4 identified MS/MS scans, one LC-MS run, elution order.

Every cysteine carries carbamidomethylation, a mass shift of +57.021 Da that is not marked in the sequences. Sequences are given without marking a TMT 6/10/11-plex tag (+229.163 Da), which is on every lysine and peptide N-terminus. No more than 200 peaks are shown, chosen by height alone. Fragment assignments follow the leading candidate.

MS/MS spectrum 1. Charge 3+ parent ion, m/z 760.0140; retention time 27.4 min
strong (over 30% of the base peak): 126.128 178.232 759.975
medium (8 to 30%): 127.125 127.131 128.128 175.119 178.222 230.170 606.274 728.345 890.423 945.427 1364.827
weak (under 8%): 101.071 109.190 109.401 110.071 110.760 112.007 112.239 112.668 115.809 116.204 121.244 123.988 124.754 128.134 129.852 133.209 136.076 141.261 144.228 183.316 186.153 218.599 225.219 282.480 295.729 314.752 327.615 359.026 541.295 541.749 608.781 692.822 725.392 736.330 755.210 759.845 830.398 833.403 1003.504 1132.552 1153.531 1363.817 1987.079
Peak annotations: 101.071 [Q immonium], 110.071 [H immonium], 126.128 [reporter], 127.125 [reporter], 127.131 [reporter], 128.128 [reporter], 128.134 [reporter], 175.119 [y1+], 230.170 [intact tag], 606.274 [b3+], 692.822 [b10++], 830.398 [y7-CH4SO+], 833.403 [b5+], 890.423 [b6+], 945.427 [y8-CH4SO+], 1003.504 [b7+], 1132.552 [b8+]
Candidate sequences:
1) TCDVQGLEHDM[+15.9949]EEVNTR (high)
Precursor error: -0.1 ppm | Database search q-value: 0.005

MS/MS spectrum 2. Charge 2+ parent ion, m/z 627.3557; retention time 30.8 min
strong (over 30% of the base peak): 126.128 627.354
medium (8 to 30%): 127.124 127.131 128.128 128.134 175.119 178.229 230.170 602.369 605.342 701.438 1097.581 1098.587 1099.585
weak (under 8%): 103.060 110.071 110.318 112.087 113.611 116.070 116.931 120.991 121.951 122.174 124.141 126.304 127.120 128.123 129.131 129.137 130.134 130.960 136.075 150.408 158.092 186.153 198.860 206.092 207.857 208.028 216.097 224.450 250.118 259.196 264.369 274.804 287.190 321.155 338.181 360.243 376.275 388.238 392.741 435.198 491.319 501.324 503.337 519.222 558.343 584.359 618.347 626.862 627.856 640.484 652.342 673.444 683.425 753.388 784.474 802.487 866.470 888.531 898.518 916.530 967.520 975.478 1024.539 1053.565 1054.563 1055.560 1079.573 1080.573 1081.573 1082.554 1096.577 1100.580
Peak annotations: 112.087 [R-NH3 immonium], 126.128 [reporter], 127.120 [reporter], 127.124 [reporter], 127.131 [reporter], 128.123 [reporter], 128.128 [reporter], 128.134 [reporter], 129.131 [reporter], 129.137 [reporter], 130.134 [reporter], 136.075 [Y immonium], 158.092 [y1-NH3+], 175.119 [y1+], 216.097 [internal TN], 230.170 [intact tag], 259.196 [a1+], 287.190 [b1+], 321.155 [y2-NH3+], 338.181 [y2+], 360.243 [a2+], 388.238 [b2+], 435.198 [y3-NH3+], 501.324 [b3+], 584.359 [b4-H2O+], 602.369 [b4+], 618.347 [p-H2O++], 627.354 [p++], 627.856 [p++ isotope], 652.342 [y5+], 673.444 [a5+], 683.425 [b5-H2O+], 701.438 [b5+], 753.388 [y6+], 784.474 [b6-H2O+], 802.487 [b6+], 866.470 [y7+], 888.531 [a7+], 898.518 [b7-H2O+], 916.530 [b7+], 967.520 [y8+]
Candidate sequences:
1) GTLTVTNYR (very high)
Precursor error: -0.8 ppm | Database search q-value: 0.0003

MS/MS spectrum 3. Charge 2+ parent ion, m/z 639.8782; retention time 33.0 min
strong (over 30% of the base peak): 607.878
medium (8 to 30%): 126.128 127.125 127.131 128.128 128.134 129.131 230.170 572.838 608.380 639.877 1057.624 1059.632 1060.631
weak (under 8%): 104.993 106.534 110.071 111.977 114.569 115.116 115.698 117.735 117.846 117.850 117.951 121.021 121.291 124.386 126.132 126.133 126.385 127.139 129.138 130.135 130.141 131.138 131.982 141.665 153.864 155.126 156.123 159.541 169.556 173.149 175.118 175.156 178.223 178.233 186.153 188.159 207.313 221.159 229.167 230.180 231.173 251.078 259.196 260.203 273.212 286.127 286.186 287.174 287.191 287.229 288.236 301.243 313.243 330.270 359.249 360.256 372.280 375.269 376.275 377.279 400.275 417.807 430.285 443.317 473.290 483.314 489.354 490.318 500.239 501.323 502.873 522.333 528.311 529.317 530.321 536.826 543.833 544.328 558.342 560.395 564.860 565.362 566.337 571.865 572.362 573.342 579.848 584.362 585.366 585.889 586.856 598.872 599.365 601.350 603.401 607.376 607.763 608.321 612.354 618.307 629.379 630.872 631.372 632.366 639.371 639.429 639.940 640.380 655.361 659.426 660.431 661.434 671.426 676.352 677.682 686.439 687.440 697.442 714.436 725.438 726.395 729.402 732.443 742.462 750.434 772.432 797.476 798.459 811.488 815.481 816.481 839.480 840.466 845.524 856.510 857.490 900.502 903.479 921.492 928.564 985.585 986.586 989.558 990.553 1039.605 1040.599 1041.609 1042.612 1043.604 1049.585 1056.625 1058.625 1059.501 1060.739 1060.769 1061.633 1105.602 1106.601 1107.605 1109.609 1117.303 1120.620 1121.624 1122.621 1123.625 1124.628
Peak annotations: 126.128 [reporter], 126.132 [reporter], 126.133 [reporter], 127.125 [reporter], 127.131 [reporter], 127.139 [reporter], 128.128 [reporter], 128.134 [reporter], 129.131 [reporter], 129.138 [reporter], 130.135 [reporter], 130.141 [reporter], 131.138 [reporter], 230.170 [intact tag], 231.173 [intact tag isotope], 259.196 [a1+], 287.191 [b1+], 359.249 [y1-NH3+], 372.280 [a2+], 376.275 [y1+], 377.279 [y1+ isotope], 400.275 [b2+], 473.290 [y2-NH3+], 490.318 [y2+], 501.323 [a3+], 529.317 [b3+], 530.321 [b3+ isotope], 603.401 [y3+], 607.878 [p-CH4SO++], 608.380 [p-CH4SO++ isotope], 612.354 [b4-CH4SO+], 630.872 [p-H2O++], 631.372 [p-H2O++ isotope], 639.877 [p++], 640.380 [p++ isotope], 676.352 [b4+], 686.439 [y4-CH4SO+], 687.440 [y4-CH4SO+ isotope], 725.438 [b5-CH4SO+], 750.434 [y4+], 815.481 [y5-CH4SO+], 816.481 [y5-CH4SO+ isotope], 839.480 [b6-CH4SO+], 903.479 [b6+], 928.564 [y6-CH4SO+]
Candidate sequences:
1) GIEM[+15.9949]LNK (high)
Precursor error: -0.0 ppm | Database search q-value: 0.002

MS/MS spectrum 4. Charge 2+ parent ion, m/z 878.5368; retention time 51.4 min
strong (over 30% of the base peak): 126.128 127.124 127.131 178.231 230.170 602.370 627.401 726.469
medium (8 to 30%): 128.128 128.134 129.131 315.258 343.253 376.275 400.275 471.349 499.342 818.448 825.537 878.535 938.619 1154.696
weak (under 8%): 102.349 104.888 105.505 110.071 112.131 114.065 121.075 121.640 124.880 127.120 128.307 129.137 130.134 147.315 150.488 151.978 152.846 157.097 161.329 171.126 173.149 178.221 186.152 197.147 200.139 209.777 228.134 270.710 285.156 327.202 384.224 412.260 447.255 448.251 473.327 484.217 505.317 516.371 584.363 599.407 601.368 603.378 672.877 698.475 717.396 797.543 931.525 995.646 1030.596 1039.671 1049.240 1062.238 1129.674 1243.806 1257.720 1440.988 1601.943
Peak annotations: 126.128 [reporter], 127.120 [reporter], 127.124 [reporter], 127.131 [reporter], 128.128 [reporter], 128.134 [reporter], 129.131 [reporter], 129.137 [reporter], 130.134 [reporter], 157.097 [internal GV], 200.139 [internal VQ-CO], 228.134 [internal VQ], 230.170 [intact tag], 285.156 [internal GVQ], 315.258 [a1+], 327.202 [internal VQV], 343.253 [b1+], 376.275 [y1+], 384.224 [internal GVQV], 400.275 [b2+], 471.349 [a3+], 499.342 [b3+], 505.317 [y2+], 584.363 [y3-H2O+], 599.407 [a4+], 602.370 [y3+], 603.378 [y3+ isotope], 627.401 [b4+], 698.475 [a5+], 717.396 [y4+], 726.469 [b5+], 797.543 [a6+], 818.448 [y5+], 825.537 [b6+], 878.535 [p++], 931.525 [y6+], 938.619 [b7+], 1030.596 [y7+], 1039.671 [b8+], 1129.674 [y8+], 1154.696 [b9+], 1257.720 [y9+]
Candidate sequences:
1) LGVQVVITDPEK (very high)
Precursor error: +2.4 ppm | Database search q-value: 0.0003

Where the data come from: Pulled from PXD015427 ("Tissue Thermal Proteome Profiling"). The analysed material came from Rattus norvegicus. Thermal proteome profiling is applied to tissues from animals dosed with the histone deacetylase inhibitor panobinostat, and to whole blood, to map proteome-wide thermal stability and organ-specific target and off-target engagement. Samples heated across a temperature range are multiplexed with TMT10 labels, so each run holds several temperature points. Heated tissue or blood lysates processed with modified SP3, trypsin digestion, TMT10 labelling; shotgun LC-MS/MS on Q Exactive and Orbitrap Fusion Lumos. For digestion, trypsin was used. Acquired with HCD fragmentation.